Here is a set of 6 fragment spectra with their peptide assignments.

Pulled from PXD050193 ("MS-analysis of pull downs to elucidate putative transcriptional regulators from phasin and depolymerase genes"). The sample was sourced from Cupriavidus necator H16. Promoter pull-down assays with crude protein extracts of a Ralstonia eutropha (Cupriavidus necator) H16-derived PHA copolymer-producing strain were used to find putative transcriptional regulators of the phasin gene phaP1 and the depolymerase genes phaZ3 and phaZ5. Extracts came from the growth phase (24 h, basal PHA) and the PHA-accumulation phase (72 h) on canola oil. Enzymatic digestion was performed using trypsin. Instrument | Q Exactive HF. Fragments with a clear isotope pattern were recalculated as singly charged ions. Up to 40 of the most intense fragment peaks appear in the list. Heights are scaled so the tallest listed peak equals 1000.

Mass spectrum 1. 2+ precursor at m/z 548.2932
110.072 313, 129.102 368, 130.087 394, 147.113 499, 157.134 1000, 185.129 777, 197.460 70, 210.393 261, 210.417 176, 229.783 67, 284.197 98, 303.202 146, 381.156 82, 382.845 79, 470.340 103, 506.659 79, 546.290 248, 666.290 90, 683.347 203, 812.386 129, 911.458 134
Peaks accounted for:
147.113  y1
303.202  y3
546.290  y6
683.347  y7
812.386  y8
911.458  y9
185.129  b2
284.197  b3
129.102  y1-18
130.087  y1-17
157.134  a2
110.072  imm H
Potential peptides:
* ALVEHGADGVK (prob. 0.99)
Protein match: Inosine-5'-monophosphate dehydrogenase (guaB, Q0KA41)
Measured neutral mass: 1094.572 Da
Order not fixed by the main ion series: A1-L2, G6-D8, G9-V10

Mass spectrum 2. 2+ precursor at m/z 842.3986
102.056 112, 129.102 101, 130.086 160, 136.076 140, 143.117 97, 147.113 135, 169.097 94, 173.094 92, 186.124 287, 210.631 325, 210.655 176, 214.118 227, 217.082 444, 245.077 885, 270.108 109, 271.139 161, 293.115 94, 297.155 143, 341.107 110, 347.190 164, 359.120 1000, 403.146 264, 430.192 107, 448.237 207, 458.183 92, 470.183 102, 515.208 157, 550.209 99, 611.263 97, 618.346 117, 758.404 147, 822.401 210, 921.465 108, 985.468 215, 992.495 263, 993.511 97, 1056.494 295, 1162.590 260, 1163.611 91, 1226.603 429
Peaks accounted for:
147.113  y1
347.190  y3
448.237  y4
618.346  y6
822.401  y8
985.468  y9
1056.494  y10
1226.603  y12
245.077  b2
359.120  b3
458.183  b4
515.208  b5
129.102  y1-18
130.086  y1-17
758.404  y8-64
921.465  y9-64
341.107  b3-18
611.263  b6-17
217.082  a2
430.192  a4
173.094  int. TA
186.124  int. NV-28
214.118  int. NV
271.139  int. NVG
102.056  imm E
136.076  imm Y
Potential peptides:
* DENVGIAYGM(+15.99)GLTAEK (prob. 0.99)
Measured neutral mass: 1682.783 Da
Order not fixed by the main ion series: D1-E2, G9-M10, G11-L12, A14-E15

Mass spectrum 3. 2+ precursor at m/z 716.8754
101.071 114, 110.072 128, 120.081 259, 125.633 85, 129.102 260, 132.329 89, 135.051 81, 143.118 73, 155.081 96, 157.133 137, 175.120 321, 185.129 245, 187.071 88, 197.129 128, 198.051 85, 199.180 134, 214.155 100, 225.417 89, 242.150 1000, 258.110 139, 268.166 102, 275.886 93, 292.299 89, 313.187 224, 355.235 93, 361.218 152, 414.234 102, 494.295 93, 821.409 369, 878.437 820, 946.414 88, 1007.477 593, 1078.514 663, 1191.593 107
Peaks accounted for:
175.120  y1
361.218  y3
821.409  y7
878.437  y8
1007.477  y9
1078.514  y10
1191.593  y11
242.150  b3
355.235  b4
101.071  a2
214.155  a3
155.081  int. GP
157.133  int. AI-28
185.129  int. AI
187.071  int. EG
258.110  int. AEG
Potential peptides:
* GAILAEGPYAEVSR (prob. 0.99)
Measured neutral mass: 1431.736 Da
Order not fixed by the main ion series: G1-I3, P8-E11, V12-S13

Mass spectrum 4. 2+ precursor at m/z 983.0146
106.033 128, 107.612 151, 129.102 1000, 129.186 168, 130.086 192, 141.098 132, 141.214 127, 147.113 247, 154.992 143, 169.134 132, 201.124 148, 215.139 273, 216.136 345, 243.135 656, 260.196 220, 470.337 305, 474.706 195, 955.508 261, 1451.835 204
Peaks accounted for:
147.113  y1
260.196  y2
470.337  y4
955.508  y9
243.135  b2
129.102  y1-18
130.086  y1-17
215.139  a2
201.124  int. LS
216.136  int. SK
Potential peptides:
* ELLSKYEFPGDDTPIIK (prob. 0.90)
Protein match: Elongation factor Tu (tuf1, Q0K5Z9)
Measured neutral mass: 1964.015 Da
Order not fixed by the main ion series: E1-L2, L3-F8, P9-T13, P14-I15

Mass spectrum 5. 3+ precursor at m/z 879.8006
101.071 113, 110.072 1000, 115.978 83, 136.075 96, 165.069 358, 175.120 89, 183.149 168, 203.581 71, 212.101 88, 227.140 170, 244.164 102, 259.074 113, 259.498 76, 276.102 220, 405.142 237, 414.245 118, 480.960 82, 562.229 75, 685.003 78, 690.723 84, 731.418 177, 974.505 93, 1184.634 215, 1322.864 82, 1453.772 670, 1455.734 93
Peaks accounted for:
175.120  y1
414.245  y4
731.418  y7
974.505  y9
276.102  b2
405.142  b3
1184.634  b10
1453.772  b13
212.101  b2-64
259.074  b2-17
101.071  imm Q
110.072  imm H
Potential peptides:
* M(+15.99)QEIFVLAHVPTAPINEGFLPAAR (prob. 0.90)
Protein match: ATP-grasp domain-containing protein (PHG125, Q7WXJ9)
Measured neutral mass: 2636.380 Da
Order not fixed by the main ion series: M1-Q2, I4-V10, P11-A13, P14-I15, N16-E17, G18-L20, P21-A23

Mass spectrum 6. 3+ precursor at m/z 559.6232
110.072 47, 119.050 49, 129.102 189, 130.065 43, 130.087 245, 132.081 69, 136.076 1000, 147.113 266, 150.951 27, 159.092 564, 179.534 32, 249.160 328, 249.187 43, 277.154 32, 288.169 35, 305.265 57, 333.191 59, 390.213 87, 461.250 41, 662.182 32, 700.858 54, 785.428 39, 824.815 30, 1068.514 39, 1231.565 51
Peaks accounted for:
147.113  y1
333.191  y2
390.213  y3
461.250  y4
785.428  y7
700.858  y12^2
277.154  b2
129.102  y1-18
130.087  y1-17
249.160  a2
136.076  imm Y
159.092  imm W
Potential peptides:
* IYGDWTRPNLAGWK (prob. 0.90)
Protein match: NYN domain-containing protein (H16_A3546, Q0K5W6)
Measured neutral mass: 1675.848 Da
Order not fixed by the main ion series: I1-Y2, G3-R7, P8-L10